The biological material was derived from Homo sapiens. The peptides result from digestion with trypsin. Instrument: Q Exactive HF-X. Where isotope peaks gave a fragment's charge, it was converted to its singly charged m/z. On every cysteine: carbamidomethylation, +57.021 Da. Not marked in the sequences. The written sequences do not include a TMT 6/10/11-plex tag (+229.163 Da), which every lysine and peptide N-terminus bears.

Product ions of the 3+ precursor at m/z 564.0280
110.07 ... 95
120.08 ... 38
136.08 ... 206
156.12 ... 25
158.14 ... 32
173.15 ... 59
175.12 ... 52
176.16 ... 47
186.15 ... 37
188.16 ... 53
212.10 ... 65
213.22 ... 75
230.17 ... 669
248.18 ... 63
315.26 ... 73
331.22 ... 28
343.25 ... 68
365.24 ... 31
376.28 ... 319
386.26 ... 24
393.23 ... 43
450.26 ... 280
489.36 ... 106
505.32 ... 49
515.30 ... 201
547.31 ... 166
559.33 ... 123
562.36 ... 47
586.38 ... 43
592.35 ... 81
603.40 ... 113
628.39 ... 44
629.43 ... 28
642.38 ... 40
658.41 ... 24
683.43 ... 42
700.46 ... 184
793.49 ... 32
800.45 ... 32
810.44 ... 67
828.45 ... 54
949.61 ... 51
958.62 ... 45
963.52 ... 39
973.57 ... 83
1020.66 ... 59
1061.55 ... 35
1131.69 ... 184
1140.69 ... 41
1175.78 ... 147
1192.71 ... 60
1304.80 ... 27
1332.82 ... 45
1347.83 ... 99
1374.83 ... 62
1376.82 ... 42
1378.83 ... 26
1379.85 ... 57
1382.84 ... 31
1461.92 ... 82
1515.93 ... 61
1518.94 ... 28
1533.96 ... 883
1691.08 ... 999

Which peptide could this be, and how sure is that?
IGDIIKSEK (0.99)

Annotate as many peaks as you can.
{"230.17": "tag ion", "315.26": "a1+", "343.25": "b1+", "376.28": "y1+", "505.32": "y2+", "515.30": "b3+", "592.35": "y3+", "628.39": "b4+", "949.61": "y4+", "1175.78": "y6+", "1347.83": "y8+"}

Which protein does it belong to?
E3 UFM1-protein ligase 1 (UFL1, O94874), residues 97 to 105.

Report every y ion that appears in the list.
y1, y2, y3, y4, y6 and y8.

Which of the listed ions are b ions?
b1, b3 and b4.

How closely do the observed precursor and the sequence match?
Calculated m/z 564.0288 implies an error of -1.4 ppm.